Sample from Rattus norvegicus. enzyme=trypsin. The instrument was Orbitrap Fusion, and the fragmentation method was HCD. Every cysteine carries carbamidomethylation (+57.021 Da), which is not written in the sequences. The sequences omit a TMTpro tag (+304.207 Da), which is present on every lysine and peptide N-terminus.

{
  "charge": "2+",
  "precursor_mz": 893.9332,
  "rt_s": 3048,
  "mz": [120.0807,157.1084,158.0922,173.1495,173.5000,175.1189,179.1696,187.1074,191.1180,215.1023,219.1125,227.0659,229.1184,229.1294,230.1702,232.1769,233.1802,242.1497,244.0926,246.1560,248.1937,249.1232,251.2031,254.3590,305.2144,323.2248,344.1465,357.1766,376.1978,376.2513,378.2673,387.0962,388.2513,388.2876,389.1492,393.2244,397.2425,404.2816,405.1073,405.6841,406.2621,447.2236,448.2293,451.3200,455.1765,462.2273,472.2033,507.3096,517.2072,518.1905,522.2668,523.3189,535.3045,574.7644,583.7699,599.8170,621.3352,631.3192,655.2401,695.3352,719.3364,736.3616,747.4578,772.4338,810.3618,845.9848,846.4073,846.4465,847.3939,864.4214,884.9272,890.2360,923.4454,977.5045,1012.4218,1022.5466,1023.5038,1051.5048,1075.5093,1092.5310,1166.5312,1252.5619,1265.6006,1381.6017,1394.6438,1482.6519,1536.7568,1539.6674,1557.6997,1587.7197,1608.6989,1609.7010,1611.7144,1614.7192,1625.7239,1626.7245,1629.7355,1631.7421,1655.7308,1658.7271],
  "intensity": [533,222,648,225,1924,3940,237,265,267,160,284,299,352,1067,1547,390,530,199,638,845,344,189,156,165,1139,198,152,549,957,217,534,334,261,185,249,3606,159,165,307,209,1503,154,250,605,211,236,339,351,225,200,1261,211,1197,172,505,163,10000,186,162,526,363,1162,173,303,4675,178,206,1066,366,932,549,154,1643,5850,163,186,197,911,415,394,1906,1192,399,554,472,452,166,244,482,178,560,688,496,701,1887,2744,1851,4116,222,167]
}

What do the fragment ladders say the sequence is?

The precursor sits at m/z 893.9332 with charge 2+, so the neutral mass is 1785.852 Da.

y ions, from the C-terminus, starting at water plus a proton (19.018):
y1 175.1189: +156.1011 = R
y2 246.1560: +71.0371 = A
y3 393.2244: +147.0684 = F
y4 522.2668: +129.0424 = E
y5 621.3352: +99.0684 = V
y6 736.3616: +115.0264 = D
y7 864.4214: +128.0598 = Q
y8 977.5045: +113.0831 = L/I
y9 1092.5310: +115.0265 = D
y10 1252.5619: +160.0309 = C(+57.02)
y11 1381.6017: +129.0398 = E
Gap from the last y ion to MH+: 405.26 = T with the terminal +304.21

b series, reading in from the N-terminus, initial value a proton (1.007):
b1 406.2621: +405.2548 = T with the terminal +304.21
b2 535.3045: +129.0424 = E
b3 695.3352: +160.0307 = C(+57.02)
b4 810.3618: +115.0266 = D
b5 923.4454: +113.0836 = L/I
b6 1051.5048: +128.0594 = Q
b7 1166.5312: +115.0264 = D
b8 1265.6006: +99.0694 = V
b9 1394.6438: +129.0432 = E
End of the b ladder to MH+ - H2O: 374.20 = residues left unassigned

For the matched peptide, TECDIQDVEFAR, the calculated mass is 1785.853 Da. Telling L from I takes more than these masses.

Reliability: 99%
Peaks accounted for:
175.1189  y_1+
246.1560  y_2+
393.2244  y_3+
522.2668  y_4+
621.3352  y_5+
736.3616  y_6+
864.4214  y_7+
977.5045  y_8+
1092.5310  y_9+
1252.5619  y_10+
1381.6017  y_11+
406.2621  b_1+
535.3045  b_2+
695.3352  b_3+
810.3618  b_4+
923.4454  b_5+
1051.5048  b_6+
1166.5312  b_7+
1265.6006  b_8+
1394.6438  b_9+
157.1084  y_1-H2O+
158.0922  y_1-NH3+
229.1294  y_2-NH3+
376.1978  y_3-NH3+
719.3364  y_6-NH3+
846.4073  y_7-H2O+
847.3939  y_7-NH3+
1075.5093  y_9-NH3+
378.2673  a_1+
507.3096  a_2+
1023.5038  a_6+
884.9272  parent-H2O++
187.1074  int(DV-CO)
191.1180  int(FA-CO)
215.1023  int(DV)
219.1125  int(FA)
229.1184  int(DI)
242.1497  int(IQ)
244.0926  int(QD)
344.1465  int(DVE)
357.1766  int(DIQ)
387.0962  int(ECD-H2O)
389.1492  int(CDI)
405.1073  int(ECD)
447.2236  int(VEFA)
472.2033  int(DIQD)
517.2072  int(CDIQ)
518.1905  int(ECDI)
120.0807  imm F
305.2144  intact tag